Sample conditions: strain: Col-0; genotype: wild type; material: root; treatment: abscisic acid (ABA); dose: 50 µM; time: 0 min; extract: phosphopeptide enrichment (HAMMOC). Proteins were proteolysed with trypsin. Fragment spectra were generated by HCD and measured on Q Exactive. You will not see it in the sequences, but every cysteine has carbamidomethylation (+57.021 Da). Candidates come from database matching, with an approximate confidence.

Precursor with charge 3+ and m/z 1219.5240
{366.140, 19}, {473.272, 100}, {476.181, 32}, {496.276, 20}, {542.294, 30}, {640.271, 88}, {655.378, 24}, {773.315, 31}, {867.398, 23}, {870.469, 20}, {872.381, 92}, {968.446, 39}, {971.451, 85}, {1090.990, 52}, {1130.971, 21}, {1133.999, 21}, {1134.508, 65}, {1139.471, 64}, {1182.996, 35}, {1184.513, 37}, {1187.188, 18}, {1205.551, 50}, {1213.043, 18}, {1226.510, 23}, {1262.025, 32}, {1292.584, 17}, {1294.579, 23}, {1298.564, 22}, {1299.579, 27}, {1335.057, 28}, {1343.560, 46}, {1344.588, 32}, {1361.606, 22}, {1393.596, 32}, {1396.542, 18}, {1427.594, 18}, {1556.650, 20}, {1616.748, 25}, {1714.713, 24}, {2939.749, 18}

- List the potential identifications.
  {"MEQSPEAVVYASSPSESYGTEENSETNLS(+79.97)PQTK": 0.99}

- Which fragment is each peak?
  - 473.27: y4
- 640.27: y5
- 867.40: y7
- 968.45: y8
- 1184.51: y10
- 1298.56: y11
- 1427.59: y12
- 1556.65: y13
- 1714.71: y15
- 1139.47: y20++
- 1183.00: y21++
- 1226.51: y22++
- 1262.03: y23++
- 1343.56: y24++
- 476.18: b4
- 773.32: b7
- 872.38: b8
- 971.45: b9
- 1134.51: b10
- 1205.55: b11
- 1292.58: b12
- 542.29: y5-H3PO4
- 655.38: y6-H3PO4
- 870.47: y8-H3PO4
- 1616.75: y15-H3PO4
- 1130.97: y20-NH3++
- 1134.00: y21-H3PO4++
- 1213.04: y23-H3PO4++
- 1294.58: y24-H3PO4++
- 1361.61: b13-H2O
- 496.28: PEAVV internal

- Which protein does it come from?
  Protein WEAK CHLOROPLAST MOVEMENT UNDER BLUE LIGHT 1 (WEB1, O48724), residues 750 to 782; number of other genes with the same peptide: 3.

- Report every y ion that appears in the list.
  y4, y5, y7, y8, y10, y11, y12, y13, y15, y20, y21, y22, y23 and y24.